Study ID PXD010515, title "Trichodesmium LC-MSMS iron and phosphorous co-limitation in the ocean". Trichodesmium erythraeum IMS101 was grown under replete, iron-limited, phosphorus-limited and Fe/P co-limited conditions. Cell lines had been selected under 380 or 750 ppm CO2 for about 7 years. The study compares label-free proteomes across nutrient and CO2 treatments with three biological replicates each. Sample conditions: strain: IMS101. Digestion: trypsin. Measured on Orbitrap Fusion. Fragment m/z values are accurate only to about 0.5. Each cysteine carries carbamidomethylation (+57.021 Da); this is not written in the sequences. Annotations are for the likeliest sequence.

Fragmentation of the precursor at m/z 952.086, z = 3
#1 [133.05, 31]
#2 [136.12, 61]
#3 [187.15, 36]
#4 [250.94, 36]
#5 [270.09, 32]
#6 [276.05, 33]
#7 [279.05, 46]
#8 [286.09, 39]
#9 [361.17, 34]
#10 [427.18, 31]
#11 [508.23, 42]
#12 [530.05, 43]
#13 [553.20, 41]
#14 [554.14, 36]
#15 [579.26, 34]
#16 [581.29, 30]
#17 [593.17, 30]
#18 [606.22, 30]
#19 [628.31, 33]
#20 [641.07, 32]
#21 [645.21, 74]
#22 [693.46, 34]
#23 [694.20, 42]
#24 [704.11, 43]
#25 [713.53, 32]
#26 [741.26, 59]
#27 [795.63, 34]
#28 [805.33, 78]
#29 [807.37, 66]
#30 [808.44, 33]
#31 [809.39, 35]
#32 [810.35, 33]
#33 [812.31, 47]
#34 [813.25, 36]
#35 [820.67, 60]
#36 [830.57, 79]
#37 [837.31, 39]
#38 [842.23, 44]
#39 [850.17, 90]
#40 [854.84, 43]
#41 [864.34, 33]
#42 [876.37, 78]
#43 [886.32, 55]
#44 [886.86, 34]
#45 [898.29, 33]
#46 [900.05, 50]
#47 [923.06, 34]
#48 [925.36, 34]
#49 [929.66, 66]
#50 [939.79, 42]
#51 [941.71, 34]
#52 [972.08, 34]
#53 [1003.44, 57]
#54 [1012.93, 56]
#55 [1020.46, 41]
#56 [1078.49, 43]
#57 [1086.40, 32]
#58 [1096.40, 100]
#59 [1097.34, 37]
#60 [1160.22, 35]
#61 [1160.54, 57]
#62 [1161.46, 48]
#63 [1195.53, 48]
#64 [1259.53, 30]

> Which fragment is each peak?
imm. Y	136.12
b2	279.05
y3	361.17
y4	508.23
y5	645.21
y12++	694.20
y6	805.33
y7	876.37
y16++	886.32
y10	1160.54
y10 M+1	1161.46
y11	1259.53

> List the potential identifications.
  YDCDSDTLLVGVEQVGNIACHM[Oxidation]GER [very strong]

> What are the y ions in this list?
y3, y4, y5, y6, y7, y10, y11, y12 and y16.

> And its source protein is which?
Histidine biosynthesis bifunctional protein HisIE (hisI, Q111A0), residues 86 to 110.

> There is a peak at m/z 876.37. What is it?
m/z 876.37 corresponds to y7, i.e. the last 7 residues (ACHMGER), charge 1+.